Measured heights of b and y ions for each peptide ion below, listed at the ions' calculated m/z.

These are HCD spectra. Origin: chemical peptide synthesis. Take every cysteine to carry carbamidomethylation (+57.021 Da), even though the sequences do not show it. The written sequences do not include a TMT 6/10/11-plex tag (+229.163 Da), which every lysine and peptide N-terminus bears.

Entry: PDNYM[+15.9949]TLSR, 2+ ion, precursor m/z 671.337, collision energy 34
175.119	65	y1
262.151	9	y2
327.223	1	b1
375.235	17	y3
442.250	100	b2
476.283	11	y4
556.293	20	b3
623.318	2	y5
719.356	21	b4
786.381	2	y6
866.392	7	b5
900.424	15	y7
967.439	7	b6
1080.523	3	b7
1167.555	5	b8

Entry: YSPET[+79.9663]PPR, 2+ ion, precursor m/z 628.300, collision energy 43
175.119	54	y1
272.172	15	y2
369.224	100	y3
393.234	42	b1
480.266	59	b2
706.361	24	b4

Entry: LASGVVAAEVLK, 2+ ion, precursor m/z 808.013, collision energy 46
343.254	100	b1
376.276	65	y1
414.291	47	b2
489.360	27	y2
501.323	29	b3
558.345	66	b4
588.428	13	y3
657.413	56	b5
717.471	6	y4
756.482	29	b6
788.508	6	y5
827.519	20	b7
859.545	6	y6
898.556	10	b8
958.613	3	y7
1027.599	9	b9
1126.667	1	b10

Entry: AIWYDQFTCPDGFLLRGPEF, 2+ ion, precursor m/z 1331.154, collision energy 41
301.207	100	b1
392.182	3	y3
414.291	63	b2
449.203	3	y4
600.371	21	b3
605.304	5	y5
718.388	2	y6
763.434	6	b4
831.472	3	y7
878.461	21	b5
978.541	3	y8
1006.520	7	b6
1035.562	33	y9
1153.588	2	b7
1247.642	2	y11
1254.636	1	b8
1508.720	1	y13

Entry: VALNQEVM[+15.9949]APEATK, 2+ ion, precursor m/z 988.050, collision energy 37
329.239	62	b1
376.276	40	y1
400.276	77	b2
477.323	27	y2
513.360	41	b3
548.361	34	y3
627.403	34	b4
677.403	5	y4
755.461	30	b5
774.456	100	y5
845.493	34	y6
884.504	60	b6
983.572	35	b7
992.528	5	y7
1091.597	3	y8
1130.608	6	b8
1201.645	3	b9
1220.639	2	y9
1427.740	1	b11
1462.741	1	y11

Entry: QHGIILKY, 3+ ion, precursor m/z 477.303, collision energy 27
182.081	7	y1
248.147	16	b2^2
276.658	81	b3^2
333.200	84	b4^2
358.229	6	b1
383.257	2	y4^2
389.742	53	b5^2
446.284	7	b6^2
495.288	13	b2
539.339	87	y2
552.309	48	b3
652.423	100	y3
665.393	40	b4
765.507	73	y4
778.477	9	b5
878.591	4	y5
935.613	6	y6

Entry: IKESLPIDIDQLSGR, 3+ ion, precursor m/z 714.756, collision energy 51
175.119	74	y1
232.140	24	y2
319.172	31	y3
343.254	69	b1
350.760	23	b2^2
415.281	96	b3^2
432.257	20	y4
458.797	95	b4^2
515.339	30	b5^2
560.315	100	y5
563.865	5	b6^2
620.407	2	b7^2
677.921	14	b8^2
700.512	21	b2
734.463	11	b9^2
788.426	40	y7
829.555	24	b3
903.453	11	y8
916.587	16	b4
1016.537	4	y9
1029.671	5	b5
1113.590	10	y10

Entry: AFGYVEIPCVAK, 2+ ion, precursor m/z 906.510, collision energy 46
301.207	93	b1
376.276	38	y1
447.313	31	y2
448.276	45	b2
505.297	92	b3
546.381	12	y3
668.361	100	b4
706.412	8	y4
767.429	40	b5
803.465	26	y5
896.472	43	b6
916.549	1	y6
1009.556	2	b7